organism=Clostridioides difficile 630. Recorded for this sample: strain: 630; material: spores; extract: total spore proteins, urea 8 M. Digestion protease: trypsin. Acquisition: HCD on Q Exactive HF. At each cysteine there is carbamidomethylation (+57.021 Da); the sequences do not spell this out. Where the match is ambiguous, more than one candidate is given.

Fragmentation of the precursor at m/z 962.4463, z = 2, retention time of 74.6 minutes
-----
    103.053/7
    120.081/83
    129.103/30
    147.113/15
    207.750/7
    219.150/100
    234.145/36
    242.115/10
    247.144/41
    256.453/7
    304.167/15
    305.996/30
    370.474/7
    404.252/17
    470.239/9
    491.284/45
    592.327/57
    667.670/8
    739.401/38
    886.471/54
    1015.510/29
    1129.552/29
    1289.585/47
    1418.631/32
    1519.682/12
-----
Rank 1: VFGTTECNEFFTSGLSK
Reliability: 99%
Lower-ranked matches: none close
Modifications: only the fixed ones | Monoisotopic mass: 1922.8720 Da | Matched intensity: 89% | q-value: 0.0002 | Species: Clostridioides difficile | Neutral mass: 1922.878 Da
Peak labels:
m/z 147.11: y1
m/z 234.15: y2
m/z 404.25: y4
m/z 491.28: y5
m/z 592.33: y6
m/z 739.40: y7
m/z 886.47: y8
m/z 1015.51: y9
m/z 1129.55: y10
m/z 1289.59: y11
m/z 1418.63: y12
m/z 1519.68: y13
m/z 247.14: b2
m/z 304.17: b3
m/z 129.10: y1-H2O
m/z 219.15: a2
m/z 120.08: imm. F